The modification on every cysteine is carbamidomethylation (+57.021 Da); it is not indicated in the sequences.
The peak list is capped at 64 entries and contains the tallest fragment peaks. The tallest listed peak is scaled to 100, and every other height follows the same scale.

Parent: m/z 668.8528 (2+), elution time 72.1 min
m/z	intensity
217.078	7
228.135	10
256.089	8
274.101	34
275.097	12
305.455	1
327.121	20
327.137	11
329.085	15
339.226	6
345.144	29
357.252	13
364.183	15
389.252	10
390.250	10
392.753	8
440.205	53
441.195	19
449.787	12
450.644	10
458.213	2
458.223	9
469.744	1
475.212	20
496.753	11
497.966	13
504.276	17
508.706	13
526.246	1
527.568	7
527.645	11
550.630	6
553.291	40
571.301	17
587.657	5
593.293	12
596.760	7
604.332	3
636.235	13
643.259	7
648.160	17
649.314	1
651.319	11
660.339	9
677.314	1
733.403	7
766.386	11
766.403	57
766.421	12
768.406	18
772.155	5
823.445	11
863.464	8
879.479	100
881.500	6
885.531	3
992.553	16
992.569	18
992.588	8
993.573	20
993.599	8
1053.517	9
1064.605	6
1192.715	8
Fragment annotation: 327.121 b3-H2O, 345.144 b3, 440.205 b4-H2O, 441.195 b4-NH3, 458.223 b4, 553.291 b5-H2O, 571.301 b5, 660.339 p-NH3²⁺, 766.403 y7, 879.479 y8, 992.569 y9, 993.573 y9 isotope
Best match: DQTLLQAEPPKP, probability 0.40
Precursor neutral mass: 1335.691 Da

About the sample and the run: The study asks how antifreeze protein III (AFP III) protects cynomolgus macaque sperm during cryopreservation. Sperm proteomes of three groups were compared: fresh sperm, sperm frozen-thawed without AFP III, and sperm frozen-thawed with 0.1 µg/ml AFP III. Recorded for this sample: organism: Macaca fascicularis; material: sperm. Proteins were digested with trypsin. The spectra were recorded on timsTOF Pro.